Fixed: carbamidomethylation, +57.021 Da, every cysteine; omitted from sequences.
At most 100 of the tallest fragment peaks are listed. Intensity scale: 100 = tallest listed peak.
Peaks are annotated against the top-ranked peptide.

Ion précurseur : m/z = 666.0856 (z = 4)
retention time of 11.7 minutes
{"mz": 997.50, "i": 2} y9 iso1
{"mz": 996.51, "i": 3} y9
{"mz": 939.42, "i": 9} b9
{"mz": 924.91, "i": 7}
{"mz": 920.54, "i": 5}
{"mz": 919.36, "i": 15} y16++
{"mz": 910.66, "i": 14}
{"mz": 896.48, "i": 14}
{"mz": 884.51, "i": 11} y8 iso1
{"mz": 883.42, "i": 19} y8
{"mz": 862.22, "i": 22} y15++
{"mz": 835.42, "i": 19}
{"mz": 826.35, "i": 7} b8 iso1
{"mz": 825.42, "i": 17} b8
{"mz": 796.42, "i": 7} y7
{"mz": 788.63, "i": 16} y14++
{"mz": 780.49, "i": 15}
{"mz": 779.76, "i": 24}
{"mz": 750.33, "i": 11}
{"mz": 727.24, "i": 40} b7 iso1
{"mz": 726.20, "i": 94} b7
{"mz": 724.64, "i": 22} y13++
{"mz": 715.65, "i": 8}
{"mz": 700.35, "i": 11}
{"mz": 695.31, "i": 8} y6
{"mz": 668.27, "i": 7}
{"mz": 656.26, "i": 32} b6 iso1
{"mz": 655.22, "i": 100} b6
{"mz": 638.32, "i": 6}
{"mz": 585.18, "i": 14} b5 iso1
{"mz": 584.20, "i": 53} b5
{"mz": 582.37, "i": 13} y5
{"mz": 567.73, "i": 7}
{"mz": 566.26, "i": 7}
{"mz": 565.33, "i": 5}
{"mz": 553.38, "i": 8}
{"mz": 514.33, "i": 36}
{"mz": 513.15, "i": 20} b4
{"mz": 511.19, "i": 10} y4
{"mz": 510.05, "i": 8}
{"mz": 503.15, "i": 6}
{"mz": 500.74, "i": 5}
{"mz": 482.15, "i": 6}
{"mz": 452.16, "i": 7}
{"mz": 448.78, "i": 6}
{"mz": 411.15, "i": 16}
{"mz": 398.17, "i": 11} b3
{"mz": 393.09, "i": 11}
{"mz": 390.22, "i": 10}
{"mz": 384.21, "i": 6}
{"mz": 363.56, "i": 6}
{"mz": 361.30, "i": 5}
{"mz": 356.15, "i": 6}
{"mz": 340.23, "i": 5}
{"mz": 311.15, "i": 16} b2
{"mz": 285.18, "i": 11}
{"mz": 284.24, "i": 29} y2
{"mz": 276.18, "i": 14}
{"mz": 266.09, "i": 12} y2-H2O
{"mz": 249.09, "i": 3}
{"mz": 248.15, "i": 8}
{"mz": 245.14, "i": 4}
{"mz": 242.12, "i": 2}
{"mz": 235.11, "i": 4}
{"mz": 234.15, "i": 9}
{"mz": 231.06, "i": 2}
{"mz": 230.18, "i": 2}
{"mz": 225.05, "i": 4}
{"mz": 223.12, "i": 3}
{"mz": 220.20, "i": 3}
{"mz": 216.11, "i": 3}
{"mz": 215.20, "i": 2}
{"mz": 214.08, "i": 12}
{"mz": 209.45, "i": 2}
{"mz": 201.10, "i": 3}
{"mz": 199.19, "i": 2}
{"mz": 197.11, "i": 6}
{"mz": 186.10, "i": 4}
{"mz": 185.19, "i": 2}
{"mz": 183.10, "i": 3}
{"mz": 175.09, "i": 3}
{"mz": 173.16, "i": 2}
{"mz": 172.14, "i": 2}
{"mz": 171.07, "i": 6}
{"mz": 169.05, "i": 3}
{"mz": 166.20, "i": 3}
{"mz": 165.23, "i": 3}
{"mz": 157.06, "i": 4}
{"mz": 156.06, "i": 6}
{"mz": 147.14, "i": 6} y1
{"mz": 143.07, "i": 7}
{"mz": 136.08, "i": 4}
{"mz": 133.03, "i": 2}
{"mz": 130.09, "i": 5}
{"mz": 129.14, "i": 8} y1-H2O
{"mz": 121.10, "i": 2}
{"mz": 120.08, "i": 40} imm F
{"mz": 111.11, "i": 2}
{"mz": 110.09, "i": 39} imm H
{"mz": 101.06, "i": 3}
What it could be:
* (ac)-MHSDAAAVNFQLNSHLSTLANIHK [0.99]
Error: +0.1 ppm
Explained intensity: 60%
Cleavages seen: 18 of 23
Neutral mass: 2660.313 Da
Residues the ladder does not order: M1-H2, L12-H15, N21-I22

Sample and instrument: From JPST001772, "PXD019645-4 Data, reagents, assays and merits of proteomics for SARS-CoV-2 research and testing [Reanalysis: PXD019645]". For digestion, trypsin was used. The spectra were recorded on Orbitrap Fusion Lumos. MS2 resolution: low (0.5 m/z tolerance).